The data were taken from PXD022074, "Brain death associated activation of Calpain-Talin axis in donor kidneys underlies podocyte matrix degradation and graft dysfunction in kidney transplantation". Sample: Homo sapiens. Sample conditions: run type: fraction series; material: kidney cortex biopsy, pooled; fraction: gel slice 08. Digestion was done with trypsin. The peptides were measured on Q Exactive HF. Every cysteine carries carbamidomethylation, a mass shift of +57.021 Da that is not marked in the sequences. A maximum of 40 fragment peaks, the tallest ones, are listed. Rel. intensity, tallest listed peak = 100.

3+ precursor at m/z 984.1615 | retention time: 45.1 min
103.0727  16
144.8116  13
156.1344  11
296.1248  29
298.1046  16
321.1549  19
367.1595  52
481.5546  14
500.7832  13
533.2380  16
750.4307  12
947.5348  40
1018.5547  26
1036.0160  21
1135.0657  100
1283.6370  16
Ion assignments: 947.5348 (y9) | 1018.5547 (y10) | 1036.0160 (y21(2+)) | 1135.0657 (y23(2+)) | 1283.6370 (y26(2+)) | 500.7832 (y10-18(2+)) | 296.1248 (b3-18) | 367.1595 (b4-18)
Interpretation: EPSAPSIPTPAYQSSPAGGHAPTPPTPAPR(+14.02) (35%)
Precursor neutral mass: 2949.463 Da